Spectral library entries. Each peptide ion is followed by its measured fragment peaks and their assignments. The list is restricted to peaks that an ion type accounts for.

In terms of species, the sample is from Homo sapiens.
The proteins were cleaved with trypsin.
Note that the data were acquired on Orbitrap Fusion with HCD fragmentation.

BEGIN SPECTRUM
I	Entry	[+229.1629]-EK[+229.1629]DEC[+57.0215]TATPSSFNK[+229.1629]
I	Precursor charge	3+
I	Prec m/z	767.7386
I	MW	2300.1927
peak_mz  I(rel)  Annotation
120.081  6  imm(F)
157.097  8  internal PS-CO
185.091  9  internal PS
199.108  4  internal TP
230.170  79  cleaved tag
254.114  9  internal PSS-H2O
272.124  4  internal PSS
331.218  4  a(1)
358.739  4  b(2)(2+)
359.210  9  b(1)
376.275  32  y(1)
416.252  54  b(3)(2+)
454.755  12  y(6)(2+)
473.293  6  y(2)-NH3
480.775  18  b(4)(2+)
490.318  35  y(2)
560.788  29  b(5)(2+)
602.306  19  b(6)-H2O(2+)
611.312  61  b(6)(2+)
637.388  24  y(3)
637.824  13  b(7)-H2O(2+)
646.831  53  b(7)(2+)
688.349  24  b(8)-H2O(2+)
697.354  29  b(8)(2+)
724.418  31  y(4)
762.069  6  prec-NH3(3+)
780.396  4  b(10)-H2O(2+)
811.451  38  y(5)
831.498  13  b(3)
890.495  6  y(6)-H2O
891.485  6  y(6)-NH3
908.504  100  y(6)
960.544  6  b(4)
1009.550  14  y(7)
1080.584  8  y(8)
1181.645  3  y(9)
1221.611  9  b(6)
1274.651  4  b(7)-H2O
1292.658  13  b(7)
1341.670  3  y(10)
1375.698  5  b(8)-H2O
1393.704  10  b(8)
END SPECTRUM
Assignment confidence: almost certain, 99%

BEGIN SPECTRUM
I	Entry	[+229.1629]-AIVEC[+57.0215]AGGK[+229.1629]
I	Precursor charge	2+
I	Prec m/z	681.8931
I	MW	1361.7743
peak_mz  I(rel)  Annotation
133.042  3  imm(C(cam))
230.170  100  cleaved tag
273.211  22  a(1)
301.206  66  b(1)
376.275  14  y(1)
386.297  19  a(2)
414.290  61  b(2)
433.296  12  y(2)
485.364  4  a(3)
490.318  28  y(3)
513.358  26  b(3)
561.355  18  y(4)
614.407  3  a(4)
642.401  23  b(4)
673.386  4  prec-NH3(2+)
704.362  2  y(5)-NH3
721.386  26  y(5)
774.436  8  a(5)
802.432  16  b(5)
832.417  4  y(6)-H2O
850.425  29  y(6)
873.466  10  b(6)
930.486  7  b(7)
949.495  31  y(7)
987.511  2  b(8)
1062.585  19  y(8)
END SPECTRUM
Assignment confidence: almost certain, 99%

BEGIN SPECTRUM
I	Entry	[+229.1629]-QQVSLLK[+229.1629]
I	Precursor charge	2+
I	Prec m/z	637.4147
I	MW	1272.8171
peak_mz  I(rel)  Annotation
230.169  100  cleaved tag
330.231  8  a(1)
358.228  16  b(1)
376.275  51  y(1)
458.287  5  a(2)
486.285  15  b(2)
489.359  10  y(2)
557.358  6  a(3)
585.356  8  b(3)
602.441  4  y(3)
628.897  3  prec-NH3(2+)
672.388  9  b(4)
689.481  10  y(4)
767.450  3  b(5)-H2O
785.475  9  b(5)
788.543  7  y(5)
898.551  5  b(6)
899.572  3  y(6)-NH3
916.595  7  y(6)
END SPECTRUM
Assignment confidence: almost certain, 99%